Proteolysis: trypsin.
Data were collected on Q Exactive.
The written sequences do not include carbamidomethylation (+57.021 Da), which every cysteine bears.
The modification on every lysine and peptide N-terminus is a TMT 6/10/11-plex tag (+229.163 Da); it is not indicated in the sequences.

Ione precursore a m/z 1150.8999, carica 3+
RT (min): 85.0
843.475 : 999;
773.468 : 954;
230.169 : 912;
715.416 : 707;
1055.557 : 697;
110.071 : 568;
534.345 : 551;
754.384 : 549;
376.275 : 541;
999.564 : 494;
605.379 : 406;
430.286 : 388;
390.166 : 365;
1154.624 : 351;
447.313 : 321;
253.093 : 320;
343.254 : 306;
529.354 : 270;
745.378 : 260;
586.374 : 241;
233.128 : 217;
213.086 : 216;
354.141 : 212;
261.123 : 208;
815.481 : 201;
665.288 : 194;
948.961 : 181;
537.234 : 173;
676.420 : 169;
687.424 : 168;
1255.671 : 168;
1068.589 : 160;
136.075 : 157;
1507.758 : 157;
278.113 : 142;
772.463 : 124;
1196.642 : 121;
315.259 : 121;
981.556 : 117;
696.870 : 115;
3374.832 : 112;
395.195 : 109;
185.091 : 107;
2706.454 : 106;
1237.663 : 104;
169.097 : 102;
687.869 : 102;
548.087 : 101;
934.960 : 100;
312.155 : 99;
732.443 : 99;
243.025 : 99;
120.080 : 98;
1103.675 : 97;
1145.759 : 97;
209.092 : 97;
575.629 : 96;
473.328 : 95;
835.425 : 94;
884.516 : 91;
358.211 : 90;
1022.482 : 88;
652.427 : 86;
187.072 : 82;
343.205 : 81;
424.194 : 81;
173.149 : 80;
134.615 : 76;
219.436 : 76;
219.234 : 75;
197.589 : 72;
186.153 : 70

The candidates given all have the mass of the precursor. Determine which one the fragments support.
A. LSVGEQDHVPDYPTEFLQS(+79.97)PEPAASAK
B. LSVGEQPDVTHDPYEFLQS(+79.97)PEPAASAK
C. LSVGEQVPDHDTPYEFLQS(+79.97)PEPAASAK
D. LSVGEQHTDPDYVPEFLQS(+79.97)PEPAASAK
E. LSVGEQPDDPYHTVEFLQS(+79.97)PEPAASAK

B, which is LSVGEQPDVTHDPYEFLQS(+79.97)PEPAASAK. In terms of matched b and y ions, the counts are 15 for A, 20 for B, 18 for C, 15 for D and 16 for E.

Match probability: 99%
Annotated peaks:
843.475: b(6)
773.468: y(6)
230.169: tag ion
715.416: b(5)
1055.557: b(8)
110.071: H immonium
534.345: y(3)
754.384: b(12)^2+
376.275: y(1)
999.564: y(8)
605.379: y(4)
430.286: b(2)
390.166: int. PYE
1154.624: b(9)
447.313: y(2)
253.093: int. HD
343.254: b(1)
529.354: b(3)
745.378: b(12)-18^2+
586.374: b(4)
233.128: int. PY-28
213.086: int. PD
354.141: int. THD
261.123: int. PY
815.481: a(6)
665.288: int. PDVTHD
948.961: b(15)^2+
537.234: int. PYEF
676.420: y(5)
687.424: a(5)
1255.671: b(10)
1068.589: y(9)-98
136.075: Y immonium
1507.758: b(12)
1196.642: y(10)-98
315.259: a(1)
981.556: y(8)-18
696.870: b(11)^2+
395.195: int. PEPA
185.091: int. PD-28
1237.663: b(10)-18
169.097: int. PA
687.869: b(11)-18^2+
312.155: int. PDV
120.080: F immonium
187.072: int. GE